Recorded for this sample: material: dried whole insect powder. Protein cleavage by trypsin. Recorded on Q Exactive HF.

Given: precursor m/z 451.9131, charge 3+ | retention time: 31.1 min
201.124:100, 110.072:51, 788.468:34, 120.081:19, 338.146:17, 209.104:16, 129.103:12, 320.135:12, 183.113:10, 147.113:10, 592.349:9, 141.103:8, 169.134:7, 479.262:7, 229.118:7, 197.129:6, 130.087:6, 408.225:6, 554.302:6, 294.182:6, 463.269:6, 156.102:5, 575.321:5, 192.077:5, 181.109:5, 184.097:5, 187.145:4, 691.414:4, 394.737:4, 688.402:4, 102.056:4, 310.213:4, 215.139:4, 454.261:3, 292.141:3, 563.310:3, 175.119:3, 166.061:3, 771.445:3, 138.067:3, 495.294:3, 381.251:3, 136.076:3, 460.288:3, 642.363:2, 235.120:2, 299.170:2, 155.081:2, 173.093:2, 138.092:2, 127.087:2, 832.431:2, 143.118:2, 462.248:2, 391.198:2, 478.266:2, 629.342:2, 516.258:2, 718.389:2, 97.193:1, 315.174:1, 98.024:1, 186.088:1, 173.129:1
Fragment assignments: y(1)+ +K (147.113), y(2)+ +F (294.182), y(3)+ +N (408.225), y(4)+ +A (479.262), y(5)+ +L (592.349), y(6)+ +V (691.414), y(7)+ +P (788.468), y(7)++ (394.737), y(8)++ +H (463.269), y(10)++ +EA (563.310), b(2)+ +DL (229.118), y(1)-H2O+ (129.103), y(1)-NH3+ (130.087), y(3)-NH3+ (391.198), y(5)-NH3+ (575.321), y(7)-NH3+ (771.445), y(10)-H2O++ (554.302), a(2)+ (201.124), internal PV-CO (169.134), internal AH-CO (181.109), internal AN (186.088), internal PV (197.129), internal AH (209.104), internal HP (235.120), internal LAN (299.170), internal PVL (310.213), internal EAH-H2O (320.135), internal EAH (338.146), internal PVLA (381.251), internal PVLAN (495.294), internal PVLANF (642.363), imm. E (102.056), imm. H (110.072), imm. F (120.081)
Ranked matches:
#1 DLEAHPVLANFK, secure, 99%
Chemical formula: C62H96N16O18; Theoretical neutral mass: 1352.7089 Da; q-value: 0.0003; Order not shown by the fragments: D1-L2, E3-A4